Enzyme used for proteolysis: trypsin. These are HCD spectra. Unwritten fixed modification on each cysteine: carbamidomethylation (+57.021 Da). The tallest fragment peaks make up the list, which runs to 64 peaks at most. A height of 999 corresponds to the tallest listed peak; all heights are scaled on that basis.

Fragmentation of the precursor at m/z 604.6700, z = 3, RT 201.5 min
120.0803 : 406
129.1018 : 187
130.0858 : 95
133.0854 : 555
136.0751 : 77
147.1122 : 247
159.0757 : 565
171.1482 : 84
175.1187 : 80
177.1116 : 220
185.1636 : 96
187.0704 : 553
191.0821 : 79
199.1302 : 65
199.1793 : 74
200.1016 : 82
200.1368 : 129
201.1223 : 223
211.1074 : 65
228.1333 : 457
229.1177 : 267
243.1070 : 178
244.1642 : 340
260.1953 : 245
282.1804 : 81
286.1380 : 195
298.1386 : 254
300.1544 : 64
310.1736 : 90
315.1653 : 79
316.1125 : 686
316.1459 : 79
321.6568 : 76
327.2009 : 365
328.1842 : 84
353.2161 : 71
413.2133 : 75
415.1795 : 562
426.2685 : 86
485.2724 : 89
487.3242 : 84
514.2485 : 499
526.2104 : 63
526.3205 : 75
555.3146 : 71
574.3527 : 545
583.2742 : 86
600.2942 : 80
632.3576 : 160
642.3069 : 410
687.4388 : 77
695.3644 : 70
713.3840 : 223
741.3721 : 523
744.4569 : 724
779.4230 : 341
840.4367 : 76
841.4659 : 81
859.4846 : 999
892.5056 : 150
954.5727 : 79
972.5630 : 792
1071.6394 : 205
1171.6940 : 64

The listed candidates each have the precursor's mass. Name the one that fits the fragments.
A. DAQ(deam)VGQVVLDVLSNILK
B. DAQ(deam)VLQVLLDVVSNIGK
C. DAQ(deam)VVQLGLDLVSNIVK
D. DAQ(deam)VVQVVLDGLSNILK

The answer is DAQ(deam)VVQVVLDGLSNILK, option D. Count the b and y ions that match: 9 for A, 4 for B, 6 for C and 17 for D.

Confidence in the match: high
Identified fragments:
m/z 129.1018: y1-H2O
m/z 130.0858: y1-NH3
m/z 147.1122: y1
m/z 159.0757: a2
m/z 187.0704: b2
m/z 200.1368: internal VQ-CO
m/z 201.1223: internal LS
m/z 228.1333: internal VQ
m/z 229.1177: internal Q(deam)V
m/z 244.1642: y4++
m/z 260.1953: y2
m/z 286.1380: internal LDG
m/z 300.1544: internal AQ(deam)V
m/z 315.1653: internal LSN
m/z 316.1125: b3
m/z 327.2009: internal VVQ
m/z 328.1842: internal Q(deam)VV
m/z 415.1795: b4
m/z 426.2685: internal VVQV
m/z 487.3242: y4
m/z 514.2485: b5
m/z 574.3527: y5
m/z 642.3069: b6
m/z 687.4388: y6
m/z 713.3840: a7
m/z 741.3721: b7
m/z 744.4569: y7
m/z 840.4367: b8
m/z 841.4659: y8-H2O
m/z 859.4846: y8
m/z 972.5630: y9
m/z 1071.6394: y10